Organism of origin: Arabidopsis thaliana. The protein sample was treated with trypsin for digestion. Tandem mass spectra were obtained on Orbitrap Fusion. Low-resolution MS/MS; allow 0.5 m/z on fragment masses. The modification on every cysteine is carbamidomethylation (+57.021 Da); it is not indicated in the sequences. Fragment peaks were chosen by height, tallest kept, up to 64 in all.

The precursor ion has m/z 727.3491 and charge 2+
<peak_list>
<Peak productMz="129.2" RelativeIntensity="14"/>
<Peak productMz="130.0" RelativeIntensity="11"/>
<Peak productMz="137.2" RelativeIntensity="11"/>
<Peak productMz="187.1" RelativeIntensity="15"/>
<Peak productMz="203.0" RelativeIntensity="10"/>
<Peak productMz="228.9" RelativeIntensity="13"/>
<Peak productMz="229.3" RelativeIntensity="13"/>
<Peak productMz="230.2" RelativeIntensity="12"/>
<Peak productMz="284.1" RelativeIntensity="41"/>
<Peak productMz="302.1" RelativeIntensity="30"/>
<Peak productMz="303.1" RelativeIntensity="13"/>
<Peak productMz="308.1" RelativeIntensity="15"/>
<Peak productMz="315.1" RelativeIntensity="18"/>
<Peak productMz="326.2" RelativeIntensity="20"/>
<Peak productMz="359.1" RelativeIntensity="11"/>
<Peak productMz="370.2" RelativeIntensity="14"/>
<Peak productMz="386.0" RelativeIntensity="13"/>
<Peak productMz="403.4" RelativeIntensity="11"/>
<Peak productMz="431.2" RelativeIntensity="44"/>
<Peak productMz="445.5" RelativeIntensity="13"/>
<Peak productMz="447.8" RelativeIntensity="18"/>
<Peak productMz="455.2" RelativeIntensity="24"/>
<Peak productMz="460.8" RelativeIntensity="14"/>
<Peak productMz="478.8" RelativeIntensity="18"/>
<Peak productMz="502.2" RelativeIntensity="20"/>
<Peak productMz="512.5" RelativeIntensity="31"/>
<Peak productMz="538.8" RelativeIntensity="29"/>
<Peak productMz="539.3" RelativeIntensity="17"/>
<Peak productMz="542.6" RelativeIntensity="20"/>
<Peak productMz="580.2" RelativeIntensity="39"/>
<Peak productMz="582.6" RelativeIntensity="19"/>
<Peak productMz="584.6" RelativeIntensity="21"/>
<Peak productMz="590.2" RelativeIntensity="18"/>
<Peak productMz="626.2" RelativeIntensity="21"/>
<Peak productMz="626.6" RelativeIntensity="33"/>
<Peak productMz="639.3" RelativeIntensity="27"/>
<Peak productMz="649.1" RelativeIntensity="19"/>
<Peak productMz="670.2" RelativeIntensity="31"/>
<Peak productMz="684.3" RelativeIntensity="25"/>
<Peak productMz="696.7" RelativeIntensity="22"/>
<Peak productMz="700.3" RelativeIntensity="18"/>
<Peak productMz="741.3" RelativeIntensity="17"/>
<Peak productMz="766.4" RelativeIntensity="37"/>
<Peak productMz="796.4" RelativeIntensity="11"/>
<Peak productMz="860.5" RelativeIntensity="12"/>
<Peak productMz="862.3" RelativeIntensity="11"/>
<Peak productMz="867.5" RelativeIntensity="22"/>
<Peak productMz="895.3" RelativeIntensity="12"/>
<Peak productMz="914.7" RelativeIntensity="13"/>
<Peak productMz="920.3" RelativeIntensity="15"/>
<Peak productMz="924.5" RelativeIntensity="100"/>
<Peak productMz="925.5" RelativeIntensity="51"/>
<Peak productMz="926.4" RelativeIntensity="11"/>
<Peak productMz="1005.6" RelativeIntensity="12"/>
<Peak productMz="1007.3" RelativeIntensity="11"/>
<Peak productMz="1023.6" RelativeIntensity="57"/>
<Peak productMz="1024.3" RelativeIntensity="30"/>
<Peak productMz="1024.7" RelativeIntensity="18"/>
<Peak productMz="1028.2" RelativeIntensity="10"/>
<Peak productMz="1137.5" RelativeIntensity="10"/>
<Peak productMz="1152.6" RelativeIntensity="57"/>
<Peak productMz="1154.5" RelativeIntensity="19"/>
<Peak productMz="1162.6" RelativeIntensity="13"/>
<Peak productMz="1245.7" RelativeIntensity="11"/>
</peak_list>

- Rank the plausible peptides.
  DSVEVGTADYNRK
Probability: 99%

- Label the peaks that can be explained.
  924.5 is y8, 1152.6 is y10, 1023.6 is y9, 925.5 is y8 iso1, 431.2 is b4, 284.1 is b3-H2O, 580.2 is y4, 766.4 is y6, 626.6 is y11^2+, 670.2 is y12^2+ or b7-H2O, 512.5 is y9^2+, 302.1 is b3, 867.5 is y7, 502.2 is a5, 741.3 is b8-H2O, 203.0 is b2

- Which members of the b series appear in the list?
  b2, b3 and b4.

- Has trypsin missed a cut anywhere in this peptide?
  1 in total, after R12.

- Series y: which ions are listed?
  y4, y6, y7, y8, y9, y10 and y11.